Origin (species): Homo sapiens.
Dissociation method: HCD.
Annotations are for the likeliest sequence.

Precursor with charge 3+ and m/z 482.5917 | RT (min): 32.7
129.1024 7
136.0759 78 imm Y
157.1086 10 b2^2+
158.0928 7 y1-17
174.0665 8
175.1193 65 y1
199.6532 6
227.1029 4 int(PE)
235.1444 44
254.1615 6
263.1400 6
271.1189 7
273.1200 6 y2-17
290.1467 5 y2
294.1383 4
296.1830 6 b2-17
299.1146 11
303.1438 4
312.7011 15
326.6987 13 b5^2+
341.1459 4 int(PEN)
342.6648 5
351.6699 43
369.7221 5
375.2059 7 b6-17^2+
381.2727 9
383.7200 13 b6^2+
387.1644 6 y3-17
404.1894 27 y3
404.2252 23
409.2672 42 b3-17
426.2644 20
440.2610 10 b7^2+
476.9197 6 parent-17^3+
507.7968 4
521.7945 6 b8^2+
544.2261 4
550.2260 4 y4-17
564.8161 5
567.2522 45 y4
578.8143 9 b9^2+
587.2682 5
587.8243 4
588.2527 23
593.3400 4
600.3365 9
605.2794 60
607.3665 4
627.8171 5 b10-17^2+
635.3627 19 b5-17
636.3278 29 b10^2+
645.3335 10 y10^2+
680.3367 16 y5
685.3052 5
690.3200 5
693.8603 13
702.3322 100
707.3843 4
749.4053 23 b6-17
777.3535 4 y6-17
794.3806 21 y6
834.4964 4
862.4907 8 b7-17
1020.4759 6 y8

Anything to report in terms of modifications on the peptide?
No.

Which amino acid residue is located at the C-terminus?
The residue is arginine (R).

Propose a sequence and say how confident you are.
RRLPENLYNDR
Confidence: 0.99

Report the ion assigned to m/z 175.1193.
The peak at m/z 175.1193 comes from y1, that is, the last residue (R), charge 1+.

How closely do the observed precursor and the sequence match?
The calculated m/z comes out at 482.5918, for an error of -0.2 ppm.

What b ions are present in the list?
b2, b5, b6, b7, b8, b9 and b10.